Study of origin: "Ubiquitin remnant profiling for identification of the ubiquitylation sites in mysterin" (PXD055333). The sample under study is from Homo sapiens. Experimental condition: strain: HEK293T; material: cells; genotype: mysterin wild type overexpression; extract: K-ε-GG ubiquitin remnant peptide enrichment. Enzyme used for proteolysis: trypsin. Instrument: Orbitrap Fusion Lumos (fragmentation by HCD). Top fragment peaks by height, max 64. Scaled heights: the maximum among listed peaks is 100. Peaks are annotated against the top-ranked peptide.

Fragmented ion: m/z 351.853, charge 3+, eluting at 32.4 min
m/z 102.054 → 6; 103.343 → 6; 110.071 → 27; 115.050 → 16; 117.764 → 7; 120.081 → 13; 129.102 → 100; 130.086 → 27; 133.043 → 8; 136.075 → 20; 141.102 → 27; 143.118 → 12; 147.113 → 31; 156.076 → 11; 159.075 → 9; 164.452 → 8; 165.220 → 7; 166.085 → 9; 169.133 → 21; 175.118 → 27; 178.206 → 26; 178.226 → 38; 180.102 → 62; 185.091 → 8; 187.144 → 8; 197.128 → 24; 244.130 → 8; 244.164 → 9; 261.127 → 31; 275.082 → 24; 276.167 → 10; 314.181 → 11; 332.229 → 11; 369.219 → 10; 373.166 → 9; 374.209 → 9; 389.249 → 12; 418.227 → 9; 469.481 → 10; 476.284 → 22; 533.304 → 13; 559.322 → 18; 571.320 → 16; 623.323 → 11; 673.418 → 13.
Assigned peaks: {"y_1-H2O": 129.10, "y_1": 147.11, "b_2": 261.13, "y_1-NH3": 130.09, "b_2-CH4SO": 197.13, "y_4": 533.30, "y_2": 389.25, "b_3": 374.21}
Putative IDs:
* LM(+15.99)LM(+15.99)SGK(+114.04)K (high, 99%)
Modified residues: oxidation on M2, oxidation on M4 and a diglycine remnant of ubiquitin on K7
Formula: C43H80N12O14S2
Calculated monoisotopic mass: 1052.5358 Da
Explained intensity: 30%
Bond coverage: 5 of 7
Protein match: E3 ubiquitin-protein ligase RNF213 (RNF213, Q63HN8)
Residues: 1592-1599
Neutral mass: 1052.537 Da
Residues the ladder does not order: L1-M2, S5-G6